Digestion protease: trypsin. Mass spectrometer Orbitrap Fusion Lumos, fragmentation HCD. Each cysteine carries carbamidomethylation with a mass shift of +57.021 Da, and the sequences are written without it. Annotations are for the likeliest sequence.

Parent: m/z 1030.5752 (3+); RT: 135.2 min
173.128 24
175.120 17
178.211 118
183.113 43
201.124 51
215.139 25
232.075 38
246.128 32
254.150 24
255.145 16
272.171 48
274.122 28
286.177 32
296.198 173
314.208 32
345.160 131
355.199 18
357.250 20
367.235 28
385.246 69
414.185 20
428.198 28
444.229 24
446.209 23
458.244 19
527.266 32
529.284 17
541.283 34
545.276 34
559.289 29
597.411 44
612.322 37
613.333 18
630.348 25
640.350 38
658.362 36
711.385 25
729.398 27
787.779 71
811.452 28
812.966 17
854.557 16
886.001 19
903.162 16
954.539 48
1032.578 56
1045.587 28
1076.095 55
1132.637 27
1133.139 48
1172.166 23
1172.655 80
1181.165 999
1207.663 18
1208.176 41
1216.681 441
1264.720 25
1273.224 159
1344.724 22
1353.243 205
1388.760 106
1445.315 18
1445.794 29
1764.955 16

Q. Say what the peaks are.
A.
175.120: y1
272.171: y2
597.411: y5
854.557: y7
886.001: y14++
954.539: y15++
1032.578: y17++
1076.095: y18++
1132.637: y19++
1181.165: y20++
1216.681: y21++
1273.224: y22++
1353.243: y23++
1388.760: y24++
1445.315: y25++
201.124: b2
314.208: b3
385.246: b4
545.276: b5
658.362: b6
729.398: b7
255.145: y2-NH3
1172.166: y20-H2O++
1172.655: y20-NH3++
1207.663: y21-H2O++
1208.176: y21-NH3++
1264.720: y22-NH3++
1344.724: y23-NH3++
183.113: b2-H2O
296.198: b3-H2O
367.235: b4-H2O
527.266: b5-H2O
640.350: b6-H2O
711.385: b7-H2O
173.128: a2
357.250: a4
215.139: TL internal
232.075: AC internal
246.128: CL-CO internal
274.122: CL internal
286.177: TLA internal
345.160: LAC internal
355.199: PLSG internal
446.209: TLAC internal
458.244: LACL internal
1133.139: y19++ isotope

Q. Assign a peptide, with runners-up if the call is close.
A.
* VTLACLAPLSGVHFQLWRGEKELLVPR, probability 99%